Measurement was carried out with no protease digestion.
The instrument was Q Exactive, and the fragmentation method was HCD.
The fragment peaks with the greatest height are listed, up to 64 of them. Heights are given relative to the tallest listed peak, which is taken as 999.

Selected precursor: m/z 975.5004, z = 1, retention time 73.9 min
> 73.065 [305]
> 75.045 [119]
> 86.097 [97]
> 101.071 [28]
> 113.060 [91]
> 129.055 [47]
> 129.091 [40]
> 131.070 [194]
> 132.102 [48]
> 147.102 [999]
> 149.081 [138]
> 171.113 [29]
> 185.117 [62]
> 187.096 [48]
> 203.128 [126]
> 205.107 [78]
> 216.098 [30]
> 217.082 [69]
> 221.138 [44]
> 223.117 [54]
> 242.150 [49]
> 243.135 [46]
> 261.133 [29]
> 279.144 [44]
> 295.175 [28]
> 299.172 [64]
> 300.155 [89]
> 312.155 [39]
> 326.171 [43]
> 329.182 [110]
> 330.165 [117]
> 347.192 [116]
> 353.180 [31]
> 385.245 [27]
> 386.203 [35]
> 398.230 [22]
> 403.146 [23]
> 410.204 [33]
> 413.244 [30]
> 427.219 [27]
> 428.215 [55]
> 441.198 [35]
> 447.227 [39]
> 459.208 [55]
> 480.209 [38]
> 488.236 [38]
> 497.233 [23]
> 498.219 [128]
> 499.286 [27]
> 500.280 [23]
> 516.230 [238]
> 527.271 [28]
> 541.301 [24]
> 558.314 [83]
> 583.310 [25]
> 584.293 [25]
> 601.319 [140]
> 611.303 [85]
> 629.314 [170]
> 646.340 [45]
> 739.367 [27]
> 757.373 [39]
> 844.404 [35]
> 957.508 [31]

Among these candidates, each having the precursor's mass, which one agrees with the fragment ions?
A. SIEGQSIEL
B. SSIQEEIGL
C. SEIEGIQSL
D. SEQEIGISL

C - SEIEGIQSL.

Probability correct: 0.99
Fragment ions: imm(L/I) at 86.097; imm(Q) at 101.071; y1 at 132.102; b2 at 217.082; internal-GIQ at 299.172; internal-IEG at 300.155; y3-H2O at 329.182; b3 at 330.165; y3 at 347.192; internal-GIQS at 386.203; internal-EGIQ at 428.215; b4-H2O at 441.198; b4 at 459.208; a5 at 488.236; b5-H2O at 498.219; y5-H2O at 499.286; b5 at 516.230; a6 at 601.319; b6-H2O at 611.303; b6 at 629.314; y6 at 646.340; b7-H2O at 739.367; b7 at 757.373; b8 at 844.404